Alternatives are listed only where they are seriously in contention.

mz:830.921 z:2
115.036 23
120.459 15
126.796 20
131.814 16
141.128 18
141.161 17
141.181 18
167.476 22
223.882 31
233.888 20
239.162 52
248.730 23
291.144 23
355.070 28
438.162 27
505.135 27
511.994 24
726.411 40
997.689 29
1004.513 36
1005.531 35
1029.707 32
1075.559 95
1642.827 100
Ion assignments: y6 (726.411), y8 (1004.513), y9 (1075.559), y8 isotope (1005.531)
Proposed sequence: QGADTLAFMSLLEEK[Label:13C(6)15N(2)]
Estimated confidence: 60%

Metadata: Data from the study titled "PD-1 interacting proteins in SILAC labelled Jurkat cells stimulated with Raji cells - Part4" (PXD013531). The sample originates from Homo sapiens. The protein sample was treated with trypsin for digestion. Acquisition instrument: Orbitrap Fusion Lumos. Peaks come from MaxQuant's processed lists, in which most multiply charged fragments are given as 1+.